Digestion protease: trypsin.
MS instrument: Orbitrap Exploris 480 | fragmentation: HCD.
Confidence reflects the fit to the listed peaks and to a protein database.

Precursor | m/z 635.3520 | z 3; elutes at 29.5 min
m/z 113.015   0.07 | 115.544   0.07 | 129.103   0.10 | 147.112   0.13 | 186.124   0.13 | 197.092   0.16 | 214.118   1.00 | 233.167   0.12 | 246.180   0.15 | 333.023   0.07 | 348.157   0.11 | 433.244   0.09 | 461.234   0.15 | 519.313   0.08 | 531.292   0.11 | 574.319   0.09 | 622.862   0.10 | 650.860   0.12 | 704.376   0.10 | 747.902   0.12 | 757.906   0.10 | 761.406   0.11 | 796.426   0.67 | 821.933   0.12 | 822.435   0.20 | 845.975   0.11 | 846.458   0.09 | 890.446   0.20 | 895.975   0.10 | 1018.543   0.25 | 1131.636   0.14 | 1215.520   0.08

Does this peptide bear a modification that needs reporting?
No, there is none to report.

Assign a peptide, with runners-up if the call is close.
VNVPSYLIKEGDTIEVK (99%)

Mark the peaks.
147.112: y1; 246.180: y2; 704.376: y6; 761.406: y7; 890.446: y8; 1018.543: y9; 1131.636: y10; 622.862: y11^2; 747.902: y13^2; 796.426: y14^2; 531.292: y14^3; 845.975: y15^2; 214.118: b2; 129.103: y1-H2O; 197.092: b2-NH3; 186.124: a2; 348.157: int. PSY; 574.319: int. PSYLI